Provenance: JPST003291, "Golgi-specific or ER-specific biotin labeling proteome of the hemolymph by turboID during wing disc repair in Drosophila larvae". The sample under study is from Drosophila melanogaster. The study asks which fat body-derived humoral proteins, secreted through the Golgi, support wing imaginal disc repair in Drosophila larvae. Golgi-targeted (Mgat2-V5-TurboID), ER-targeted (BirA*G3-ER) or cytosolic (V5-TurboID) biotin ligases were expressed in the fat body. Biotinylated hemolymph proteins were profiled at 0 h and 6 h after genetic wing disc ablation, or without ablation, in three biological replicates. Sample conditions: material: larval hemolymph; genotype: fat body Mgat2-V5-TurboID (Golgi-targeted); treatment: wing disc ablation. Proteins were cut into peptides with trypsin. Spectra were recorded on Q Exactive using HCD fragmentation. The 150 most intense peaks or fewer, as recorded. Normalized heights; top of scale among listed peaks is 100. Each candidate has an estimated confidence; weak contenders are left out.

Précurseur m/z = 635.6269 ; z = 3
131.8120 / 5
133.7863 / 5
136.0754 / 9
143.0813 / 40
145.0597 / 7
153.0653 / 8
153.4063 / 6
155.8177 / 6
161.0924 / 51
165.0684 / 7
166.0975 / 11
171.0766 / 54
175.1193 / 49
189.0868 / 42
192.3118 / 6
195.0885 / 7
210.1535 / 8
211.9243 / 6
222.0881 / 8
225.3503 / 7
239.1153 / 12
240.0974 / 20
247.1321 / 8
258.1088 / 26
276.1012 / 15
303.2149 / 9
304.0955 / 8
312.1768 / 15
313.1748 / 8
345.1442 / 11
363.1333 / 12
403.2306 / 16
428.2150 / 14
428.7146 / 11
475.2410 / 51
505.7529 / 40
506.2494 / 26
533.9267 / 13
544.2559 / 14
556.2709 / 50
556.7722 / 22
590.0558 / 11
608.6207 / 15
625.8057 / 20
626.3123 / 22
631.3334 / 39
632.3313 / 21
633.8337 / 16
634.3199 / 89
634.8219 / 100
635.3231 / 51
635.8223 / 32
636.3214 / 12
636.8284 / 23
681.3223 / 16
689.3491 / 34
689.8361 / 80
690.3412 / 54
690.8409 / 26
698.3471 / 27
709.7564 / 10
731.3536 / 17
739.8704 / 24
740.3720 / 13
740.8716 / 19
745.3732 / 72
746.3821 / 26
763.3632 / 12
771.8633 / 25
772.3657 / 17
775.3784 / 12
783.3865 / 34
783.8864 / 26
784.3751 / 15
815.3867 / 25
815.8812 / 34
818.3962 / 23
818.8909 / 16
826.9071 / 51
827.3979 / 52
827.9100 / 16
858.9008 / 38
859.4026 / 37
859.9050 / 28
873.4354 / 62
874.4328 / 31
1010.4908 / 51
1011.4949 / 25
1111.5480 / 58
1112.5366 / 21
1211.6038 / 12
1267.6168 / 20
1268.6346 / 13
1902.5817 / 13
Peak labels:
175.12 y1 +R
312.18 y2 +H
475.24 y3 +Y
631.33 y5 +GV
745.37 y6 +N
873.44 y7 +Q
1010.49 y8 +H
505.75 y8²⁺
1111.55 y9 +T
556.27 y9²⁺
1267.62 y11 +GV
698.35 y12²⁺ +Q
771.86 y13²⁺ +M[+15.9949]
815.39 y14²⁺ +S
858.90 y15²⁺ +S
189.09 b2 +ST
625.81 y11-NH3²⁺
689.35 y12-H2O²⁺
689.84 y12-NH3²⁺
739.87 y13-CH4SO²⁺
763.36 y13-NH3²⁺
783.39 y14-CH4SO²⁺
171.08 b2-H2O
258.11 b3-H2O
345.14 b4-H2O
161.09 a2
239.12 int(TH)
276.10 int(M[+15.9949]Q)
363.13 int(SM[+15.9949]Q)
136.08 imm(Y)
556.77 y9²⁺ M+1
626.31 y11-NH3²⁺ M+1
632.33 y5 M+1
690.34 y12-NH3²⁺ M+1
690.84 y12-NH3²⁺ M+2
740.37 y13-CH4SO²⁺ M+1
740.87 y13-CH4SO²⁺ M+2
746.38 y6 M+1
772.37 y13²⁺ M+1
783.89 y14-CH4SO²⁺ M+1
815.88 y14²⁺ M+1
859.40 y15²⁺ M+1
859.91 y15²⁺ M+2
874.43 y7 M+1
1011.49 y8 M+1
Putative peptide: STSSM[+15.9949]QGVTHQNGVYHR [0.99]
Mods: oxidation on M5
Molecular formula: C77H121N27O28S
Mass error: -0.3 ppm
Cleavages seen: 13 of 16
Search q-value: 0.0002
Protein match: Hemolectin (Hml, Q9U5D0)
Species: Drosophila melanogaster
Measured neutral mass: 1903.859 Da
Order not shown by the fragments: S1-T2, G7-V8, G13-V14